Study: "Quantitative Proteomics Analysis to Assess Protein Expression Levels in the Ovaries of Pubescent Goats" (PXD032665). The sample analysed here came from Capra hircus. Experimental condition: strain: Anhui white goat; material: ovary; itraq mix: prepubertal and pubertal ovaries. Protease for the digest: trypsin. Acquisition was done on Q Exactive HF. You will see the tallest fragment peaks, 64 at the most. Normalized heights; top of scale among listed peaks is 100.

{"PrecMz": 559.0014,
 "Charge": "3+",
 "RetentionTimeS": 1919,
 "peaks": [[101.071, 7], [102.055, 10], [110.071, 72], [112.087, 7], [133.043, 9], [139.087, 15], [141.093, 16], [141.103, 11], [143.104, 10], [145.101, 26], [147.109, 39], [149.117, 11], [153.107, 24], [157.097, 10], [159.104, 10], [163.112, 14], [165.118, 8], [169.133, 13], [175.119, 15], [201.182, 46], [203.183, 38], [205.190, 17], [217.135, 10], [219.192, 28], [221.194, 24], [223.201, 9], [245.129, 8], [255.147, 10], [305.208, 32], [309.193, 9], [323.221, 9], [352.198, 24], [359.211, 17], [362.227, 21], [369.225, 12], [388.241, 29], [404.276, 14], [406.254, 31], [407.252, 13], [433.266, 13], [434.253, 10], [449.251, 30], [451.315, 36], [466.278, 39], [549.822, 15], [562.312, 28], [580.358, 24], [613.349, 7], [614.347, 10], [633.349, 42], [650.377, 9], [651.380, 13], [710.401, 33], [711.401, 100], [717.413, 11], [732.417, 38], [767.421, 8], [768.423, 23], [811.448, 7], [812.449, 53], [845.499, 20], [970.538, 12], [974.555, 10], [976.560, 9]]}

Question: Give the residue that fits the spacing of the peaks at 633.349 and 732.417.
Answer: The observed gap, 99.068, agrees with the residue mass of valine (V), 99.068.

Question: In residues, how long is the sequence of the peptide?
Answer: The peptide has 9 residues.

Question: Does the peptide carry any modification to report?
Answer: Yes, this peptide has an iTRAQ 8-plex tag on the N-terminus and an iTRAQ 8-plex tag on K9.

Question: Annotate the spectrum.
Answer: 451.315 (y1+ +K[+304.2054]), 580.358 (y2+ +E), 717.413 (y3+ +H), 359.211 (y3++), 433.266 (b1+ +[+304.2054]-Q), 562.312 (b2+ +E), 633.349 (b3+ +A), 732.417 (b4+ +V), 845.499 (b5+ +L), 613.349 (y8-NH3++), 101.071 (imm(Q)), 102.055 (imm(E)), 110.071 (imm(H)), 305.208 (whole tag)

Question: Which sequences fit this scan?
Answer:
1) [+304.2054]-QEAVLLHEK[+304.2054], almost certain

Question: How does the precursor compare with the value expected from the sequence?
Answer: The theoretical value, m/z 559.0048, yields a relative error of -6.1 ppm.

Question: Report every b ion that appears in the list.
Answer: b1, b2, b3, b4 and b5.